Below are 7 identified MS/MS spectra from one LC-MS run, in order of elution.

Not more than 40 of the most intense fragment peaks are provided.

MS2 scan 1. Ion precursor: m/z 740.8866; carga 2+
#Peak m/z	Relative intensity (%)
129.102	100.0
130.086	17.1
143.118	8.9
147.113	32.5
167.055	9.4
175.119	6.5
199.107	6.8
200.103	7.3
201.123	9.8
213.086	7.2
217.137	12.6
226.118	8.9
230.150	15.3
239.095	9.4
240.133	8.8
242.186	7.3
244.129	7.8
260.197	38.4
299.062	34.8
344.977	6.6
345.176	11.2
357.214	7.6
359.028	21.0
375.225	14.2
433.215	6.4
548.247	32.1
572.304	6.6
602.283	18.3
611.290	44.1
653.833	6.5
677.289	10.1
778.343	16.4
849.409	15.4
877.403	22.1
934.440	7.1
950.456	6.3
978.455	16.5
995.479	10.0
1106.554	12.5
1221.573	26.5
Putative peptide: RFEDETVTKDIK
Confidence: 99%
Also possible: nothing close
Labelled peaks:
129.102	y1-H2O
611.290	b10++
260.197	y2
147.113	y1
548.247	b4
1221.573	b10
877.403	b7
602.283	b10-H2O++
130.086	y1-NH3
978.455	b8
778.343	b6
849.409	a7
230.150	internal TK
375.225	y3
1106.554	b9
345.176	internal TKD
677.289	b5
201.123	internal TV
244.129	internal KD
357.214	y3-H2O
242.186	y2-H2O
653.833	y11-H2O++
433.215	b3
950.456	a8

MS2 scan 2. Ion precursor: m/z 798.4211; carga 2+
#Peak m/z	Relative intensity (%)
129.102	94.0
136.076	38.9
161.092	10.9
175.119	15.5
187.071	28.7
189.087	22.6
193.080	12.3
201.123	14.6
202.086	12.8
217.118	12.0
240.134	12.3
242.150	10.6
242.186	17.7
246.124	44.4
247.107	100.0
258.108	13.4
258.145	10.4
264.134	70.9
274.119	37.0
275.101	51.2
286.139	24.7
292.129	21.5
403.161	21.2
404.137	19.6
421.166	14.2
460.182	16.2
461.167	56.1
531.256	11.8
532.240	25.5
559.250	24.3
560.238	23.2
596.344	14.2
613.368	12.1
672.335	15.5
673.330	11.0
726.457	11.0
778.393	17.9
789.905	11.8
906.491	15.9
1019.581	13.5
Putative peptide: QYEGVLKKDLQTSS
Confidence: 90%
Also possible: nothing close
Labelled peaks:
264.134	a2
461.167	b4-NH3
275.101	b2-NH3
136.076	immonium Y
274.119	b2-H2O
187.071	internal EG
286.139	internal EGV
559.250	b5-H2O
560.238	b5-NH3
189.087	internal TS
292.129	b2
403.161	b3-H2O
778.393	y7
242.186	internal LK
460.182	b4-H2O
906.491	y8
672.335	b6-H2O
421.166	b3
1019.581	y9
193.080	y2
789.905	precursor-NH3++
673.330	b6-NH3
161.092	internal TS-CO
242.150	internal LQ

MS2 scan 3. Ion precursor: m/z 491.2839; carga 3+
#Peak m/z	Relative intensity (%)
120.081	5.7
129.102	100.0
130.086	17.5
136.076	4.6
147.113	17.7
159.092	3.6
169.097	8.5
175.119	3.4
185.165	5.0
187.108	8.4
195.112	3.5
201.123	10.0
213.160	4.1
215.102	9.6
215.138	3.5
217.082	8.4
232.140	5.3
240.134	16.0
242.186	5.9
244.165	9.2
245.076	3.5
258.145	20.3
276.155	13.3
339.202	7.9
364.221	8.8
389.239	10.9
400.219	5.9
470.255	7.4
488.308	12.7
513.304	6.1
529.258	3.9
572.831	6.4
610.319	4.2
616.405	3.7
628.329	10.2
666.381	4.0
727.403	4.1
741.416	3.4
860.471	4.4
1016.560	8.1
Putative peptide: VDLKGVDEKVIEK
Confidence: 99%
Also possible: nothing close
Labelled peaks:
129.102	y1-H2O
258.145	y2-H2O
147.113	y1
130.086	y1-NH3
276.155	y2
488.308	y4
389.239	y3
215.102	b2
364.221	y6-H2O++
187.108	a2
1016.560	y9
572.831	y10++
513.304	b5
400.219	internal KGVD
860.471	y7
727.403	b7
616.405	y5

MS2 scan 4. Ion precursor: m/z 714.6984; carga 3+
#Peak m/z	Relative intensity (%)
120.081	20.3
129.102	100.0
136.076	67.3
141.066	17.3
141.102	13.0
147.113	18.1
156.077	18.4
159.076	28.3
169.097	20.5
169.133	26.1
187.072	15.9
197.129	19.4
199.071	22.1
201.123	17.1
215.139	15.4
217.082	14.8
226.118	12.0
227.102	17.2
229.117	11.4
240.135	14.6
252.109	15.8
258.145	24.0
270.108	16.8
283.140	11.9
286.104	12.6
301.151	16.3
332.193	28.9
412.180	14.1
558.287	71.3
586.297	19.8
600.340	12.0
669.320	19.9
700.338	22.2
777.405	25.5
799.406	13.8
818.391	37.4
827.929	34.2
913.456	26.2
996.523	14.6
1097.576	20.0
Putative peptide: ASESLTGAGDRIAGAVQPEGQK
Confidence: 90%
Also possible: nothing close
Labelled peaks:
129.102	y1-H2O
558.287	y5
827.929	y17++
332.193	y3
159.076	b2
777.405	y16++
258.145	y2-NH3
669.320	y6-NH3
147.113	y1
141.066	b2-H2O
270.108	b3-H2O
412.180	internal QPEG

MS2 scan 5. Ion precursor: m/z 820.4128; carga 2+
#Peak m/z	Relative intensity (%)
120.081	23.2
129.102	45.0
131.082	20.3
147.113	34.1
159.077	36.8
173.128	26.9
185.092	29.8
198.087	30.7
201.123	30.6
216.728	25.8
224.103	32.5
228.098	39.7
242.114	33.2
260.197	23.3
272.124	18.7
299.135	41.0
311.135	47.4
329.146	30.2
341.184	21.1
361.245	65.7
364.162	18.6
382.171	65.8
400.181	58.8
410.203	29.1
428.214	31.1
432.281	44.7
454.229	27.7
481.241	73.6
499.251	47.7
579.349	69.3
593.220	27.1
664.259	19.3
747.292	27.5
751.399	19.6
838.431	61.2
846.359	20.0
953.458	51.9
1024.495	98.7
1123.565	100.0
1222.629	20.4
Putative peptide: ASGTTVVADSGDFATIK
Confidence: 99%
Also possible: nothing close
Labelled peaks:
1123.565	y11
1024.495	y10
579.349	y5
361.245	y3
838.431	y8
400.181	b5-H2O
953.458	y9
499.251	b6-H2O
129.102	y1-H2O
432.281	y4
299.135	b4-H2O
159.077	b2
147.113	y1
198.087	b3-H2O
201.123	internal TV
173.128	internal TV-CO
260.197	y2
120.081	immonium F
1222.629	y12
131.082	a2
751.399	y7

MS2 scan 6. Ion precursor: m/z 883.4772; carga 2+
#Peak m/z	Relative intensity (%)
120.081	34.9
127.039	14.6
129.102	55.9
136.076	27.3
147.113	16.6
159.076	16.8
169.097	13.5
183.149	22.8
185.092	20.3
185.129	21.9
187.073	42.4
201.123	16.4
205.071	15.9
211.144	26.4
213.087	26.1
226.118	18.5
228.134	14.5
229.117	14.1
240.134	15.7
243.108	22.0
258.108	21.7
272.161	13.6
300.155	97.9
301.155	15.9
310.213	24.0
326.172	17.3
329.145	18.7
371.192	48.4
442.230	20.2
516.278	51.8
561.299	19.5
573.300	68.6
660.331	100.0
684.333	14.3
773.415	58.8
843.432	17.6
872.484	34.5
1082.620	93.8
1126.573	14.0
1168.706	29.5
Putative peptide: DALAANQPIVISGPSGAGK
Confidence: 99%
Also possible: nothing close
Labelled peaks:
660.331	y8
300.155	b3
1082.620	y12
573.300	y7
773.415	y9
129.102	y1-H2O
516.278	y6
371.192	b4
187.073	b2
872.484	y10
211.144	internal PI
310.213	internal PIV
183.149	internal PI-CO
243.108	internal NQ
185.129	internal AL
185.092	internal PS
442.230	b5
329.145	internal SGPS
226.118	internal QP
159.076	a2
147.113	y1
201.123	internal IS
684.333	b7
272.161	a3

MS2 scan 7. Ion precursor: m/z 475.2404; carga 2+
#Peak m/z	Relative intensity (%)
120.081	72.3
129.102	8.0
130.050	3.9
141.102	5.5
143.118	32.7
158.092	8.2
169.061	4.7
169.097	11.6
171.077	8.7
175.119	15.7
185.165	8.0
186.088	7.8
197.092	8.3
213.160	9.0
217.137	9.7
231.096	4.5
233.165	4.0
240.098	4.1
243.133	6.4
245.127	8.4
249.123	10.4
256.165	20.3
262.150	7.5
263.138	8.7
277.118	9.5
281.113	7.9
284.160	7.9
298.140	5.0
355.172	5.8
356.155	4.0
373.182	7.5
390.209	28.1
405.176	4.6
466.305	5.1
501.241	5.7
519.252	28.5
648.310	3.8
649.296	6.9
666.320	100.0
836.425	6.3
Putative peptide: (+42.01)-AGIFEQSR
Confidence: 99%
Also possible: nothing close
Labelled peaks:
666.320	y5
120.081	immonium F
519.252	y4
390.209	y3
256.165	a3
175.119	y1
249.123	internal FE-CO
277.118	internal FE
171.077	b2
245.127	y2-NH3
158.092	y1-NH3
284.160	b3
373.182	y3-NH3
262.150	y2
649.296	y5-NH3
836.425	y7
501.241	y4-H2O
405.176	internal FEQ
648.310	y5-H2O

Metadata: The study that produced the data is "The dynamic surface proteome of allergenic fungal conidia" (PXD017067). Live conidia washed in ammonium bicarbonate, shaved with trypsin for 5 min, filtered and dried; secreted proteins purified by C4 SPE and digested. Nano-RSLC C18 reversed-phase, Q Exactive Plus/HF, positive mode, Top10 DDA with HCD. Conditions of this sample: organism: Alternaria alternata; material: resting conidia. Protease used: trypsin.